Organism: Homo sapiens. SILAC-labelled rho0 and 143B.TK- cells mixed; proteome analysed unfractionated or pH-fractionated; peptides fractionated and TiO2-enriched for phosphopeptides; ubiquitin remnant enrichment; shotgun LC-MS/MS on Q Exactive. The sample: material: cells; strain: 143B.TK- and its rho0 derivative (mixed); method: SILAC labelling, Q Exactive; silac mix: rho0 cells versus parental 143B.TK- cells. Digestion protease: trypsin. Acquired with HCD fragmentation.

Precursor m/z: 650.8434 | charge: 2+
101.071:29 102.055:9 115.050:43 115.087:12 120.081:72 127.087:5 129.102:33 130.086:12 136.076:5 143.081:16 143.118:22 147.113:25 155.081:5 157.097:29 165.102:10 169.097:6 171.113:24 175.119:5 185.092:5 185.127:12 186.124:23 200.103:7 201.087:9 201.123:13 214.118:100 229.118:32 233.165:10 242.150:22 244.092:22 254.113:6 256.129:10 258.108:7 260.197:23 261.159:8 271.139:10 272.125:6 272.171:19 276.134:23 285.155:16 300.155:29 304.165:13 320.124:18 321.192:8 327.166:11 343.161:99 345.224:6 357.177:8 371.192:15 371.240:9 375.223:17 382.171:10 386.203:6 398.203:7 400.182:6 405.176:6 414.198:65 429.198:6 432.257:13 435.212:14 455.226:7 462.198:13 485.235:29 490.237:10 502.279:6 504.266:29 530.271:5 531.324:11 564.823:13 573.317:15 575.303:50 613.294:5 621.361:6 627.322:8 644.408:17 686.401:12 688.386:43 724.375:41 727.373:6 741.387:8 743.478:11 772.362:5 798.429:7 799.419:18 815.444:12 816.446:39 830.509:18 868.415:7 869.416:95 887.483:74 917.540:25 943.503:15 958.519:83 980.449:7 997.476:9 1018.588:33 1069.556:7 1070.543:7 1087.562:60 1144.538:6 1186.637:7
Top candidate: [Carbamyl]-AVEAAQLAEDLK
Match confidence: firm, 99%
Other possibilities: nothing close
Modifications: carbamylation on the N-terminus; Molecular formula: C55H93N15O21; Precursor mass error: +4.0 ppm; Share of listed intensity explained: 57%; Cleavages seen: 11 of 11; From protein: E3 ubiquitin-protein ligase BRE1B (RNF40, O75150); Protein positions: 863-874; Organism: Homo sapiens; Residues whose order the peaks leave open: none
Identified fragments: 101.071 = imm Q | 102.055 = imm E | 115.050 = b1 | 115.087 = internal AA-CO | 129.102 = y1-H2O | 130.086 = y1-NH3 | 143.081 = internal AA | 147.113 = y1 | 185.127 = internal LA | 186.124 = a2 | 200.103 = internal AQ | 201.087 = internal EA | 201.123 = internal VE-CO | 214.118 = b2 | 229.118 = internal VE | 242.150 = internal QL | 254.113 = internal EAA-H2O | 260.197 = y2 | 271.139 = internal AAQ | 272.125 = internal EAA | 300.155 = internal VEA | 343.161 = b3 | 371.192 = internal VEAA | 375.223 = y3 | 386.203 = a4 | 400.182 = internal EAAQ | 414.198 = b4 | 429.198 = internal LAED | 485.235 = b5 | 504.266 = y4 | 575.303 = y5 | 613.294 = b6 | 688.386 = y6 | 798.429 = y7-H2O | 799.419 = y7-NH3 | 816.446 = y7 | 887.483 = y8 | 958.519 = y9 | 1069.556 = y10-H2O | 1070.543 = y10-NH3 | 1087.562 = y10 | 1186.637 = y11